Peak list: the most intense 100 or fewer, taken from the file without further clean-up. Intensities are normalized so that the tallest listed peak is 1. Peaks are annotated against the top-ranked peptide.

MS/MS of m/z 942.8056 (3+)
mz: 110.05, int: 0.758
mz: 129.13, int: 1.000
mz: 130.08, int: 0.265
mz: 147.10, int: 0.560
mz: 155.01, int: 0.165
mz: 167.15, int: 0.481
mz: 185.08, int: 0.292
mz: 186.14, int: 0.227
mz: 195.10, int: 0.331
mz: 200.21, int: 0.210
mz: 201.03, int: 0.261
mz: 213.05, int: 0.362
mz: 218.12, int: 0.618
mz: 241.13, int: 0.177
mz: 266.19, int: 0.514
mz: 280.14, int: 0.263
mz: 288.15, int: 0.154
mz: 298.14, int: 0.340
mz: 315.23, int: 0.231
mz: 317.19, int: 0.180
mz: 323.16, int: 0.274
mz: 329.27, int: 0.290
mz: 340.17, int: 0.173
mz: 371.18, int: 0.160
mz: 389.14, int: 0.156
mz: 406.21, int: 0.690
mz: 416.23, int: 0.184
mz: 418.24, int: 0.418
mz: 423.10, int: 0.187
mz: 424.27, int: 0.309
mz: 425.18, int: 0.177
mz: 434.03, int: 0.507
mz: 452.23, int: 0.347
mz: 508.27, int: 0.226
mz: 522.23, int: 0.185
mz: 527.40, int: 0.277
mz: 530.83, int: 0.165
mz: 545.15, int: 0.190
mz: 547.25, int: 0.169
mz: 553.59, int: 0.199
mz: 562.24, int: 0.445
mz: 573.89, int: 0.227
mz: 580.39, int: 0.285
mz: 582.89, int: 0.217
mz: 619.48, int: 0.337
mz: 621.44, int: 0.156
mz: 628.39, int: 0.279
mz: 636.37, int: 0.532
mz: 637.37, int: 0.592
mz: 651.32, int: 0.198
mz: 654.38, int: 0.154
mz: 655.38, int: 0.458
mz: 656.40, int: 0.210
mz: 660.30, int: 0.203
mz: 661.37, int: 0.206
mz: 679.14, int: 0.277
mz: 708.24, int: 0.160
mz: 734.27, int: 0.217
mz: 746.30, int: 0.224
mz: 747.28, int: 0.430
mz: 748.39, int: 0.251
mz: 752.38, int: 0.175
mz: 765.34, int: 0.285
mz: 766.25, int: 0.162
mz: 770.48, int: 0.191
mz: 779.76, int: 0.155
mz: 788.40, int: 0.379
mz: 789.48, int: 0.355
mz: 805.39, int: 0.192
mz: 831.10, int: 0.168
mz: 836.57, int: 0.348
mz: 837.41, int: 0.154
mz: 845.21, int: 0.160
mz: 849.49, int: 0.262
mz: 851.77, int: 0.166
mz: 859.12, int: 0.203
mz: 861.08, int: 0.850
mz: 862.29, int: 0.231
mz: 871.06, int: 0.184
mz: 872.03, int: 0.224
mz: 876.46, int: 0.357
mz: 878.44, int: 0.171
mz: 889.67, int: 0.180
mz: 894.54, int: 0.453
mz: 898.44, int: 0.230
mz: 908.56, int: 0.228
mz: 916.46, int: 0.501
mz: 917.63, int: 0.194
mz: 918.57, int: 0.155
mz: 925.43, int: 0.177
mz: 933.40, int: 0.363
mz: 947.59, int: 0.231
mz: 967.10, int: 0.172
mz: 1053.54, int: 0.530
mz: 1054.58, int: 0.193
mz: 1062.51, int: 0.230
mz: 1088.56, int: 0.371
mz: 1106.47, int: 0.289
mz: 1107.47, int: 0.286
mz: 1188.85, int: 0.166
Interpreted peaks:
110.05 imm H
129.13 y1-H2O
147.10 y1
218.12 y2
298.14 b3-NH3
418.24 y4
452.23 b4
527.40 y9 2+
547.25 y5
562.24 b5-H2O
637.37 b6
660.30 y6
765.34 b7
766.25 b7 iso1
788.40 y7
861.08 y15 2+
878.44 b16-H2O 2+
894.54 b8 or b24 3+
898.44 y8-H2O
916.46 y8
917.63 y8 iso1
967.10 y17 2+
1053.54 y9
1054.58 y9 iso1
1106.47 b10
Match: EQGHKGQEPDPSLLEQHKQLEAEAK [99%]
Elemental formula: C120H192N36O43 | Error: +0.2 ppm | Share of listed intensity explained: 35% | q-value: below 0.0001 | Order not fixed by the main ion series: E1-H4, K5-G6, P9-D10, P11-Q16, A22-E23

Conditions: Sample source (organism): Mus musculus. Enzyme used for proteolysis: trypsin. MS2 resolution: low (0.5 m/z tolerance).